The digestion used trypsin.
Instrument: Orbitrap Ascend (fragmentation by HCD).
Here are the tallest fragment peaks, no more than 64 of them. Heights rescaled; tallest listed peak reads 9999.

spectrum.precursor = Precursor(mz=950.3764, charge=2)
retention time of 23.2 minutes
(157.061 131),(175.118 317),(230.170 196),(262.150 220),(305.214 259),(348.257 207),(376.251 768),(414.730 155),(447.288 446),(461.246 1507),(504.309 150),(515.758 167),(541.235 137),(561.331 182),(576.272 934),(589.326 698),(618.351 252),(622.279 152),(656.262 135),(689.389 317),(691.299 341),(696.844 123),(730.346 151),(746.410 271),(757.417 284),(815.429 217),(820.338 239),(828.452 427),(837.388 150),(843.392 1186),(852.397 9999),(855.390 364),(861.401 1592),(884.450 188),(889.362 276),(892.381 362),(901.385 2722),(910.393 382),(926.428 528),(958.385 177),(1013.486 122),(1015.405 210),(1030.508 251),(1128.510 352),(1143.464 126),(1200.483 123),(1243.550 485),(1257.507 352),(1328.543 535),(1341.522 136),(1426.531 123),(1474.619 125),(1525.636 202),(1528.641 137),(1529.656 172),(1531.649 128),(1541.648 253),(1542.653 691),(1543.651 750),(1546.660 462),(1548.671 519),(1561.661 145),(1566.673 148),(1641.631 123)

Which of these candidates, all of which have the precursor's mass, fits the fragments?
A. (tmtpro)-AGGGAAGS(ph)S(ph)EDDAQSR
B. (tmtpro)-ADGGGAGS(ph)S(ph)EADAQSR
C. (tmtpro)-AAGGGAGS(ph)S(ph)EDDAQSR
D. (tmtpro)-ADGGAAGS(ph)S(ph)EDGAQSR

C

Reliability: near certain, 99%
Explained peaks: 175.118 is y1; 262.150 is y2; 461.246 is y4; 576.272 is y5; 691.299 is y6; 820.338 is y7; 376.251 is b1; 447.288 is b2; 504.309 is b3; 561.331 is b4; 618.351 is b5; 689.389 is b6; 746.410 is b7; 889.362 is y8-H3PO4; 1426.531 is y15-H3PO4; 815.429 is b8-H3PO4; 1341.522 is b12-H3PO4; 348.257 is a1; 901.385 is parent-H3PO4++; 305.214 is cleaved tag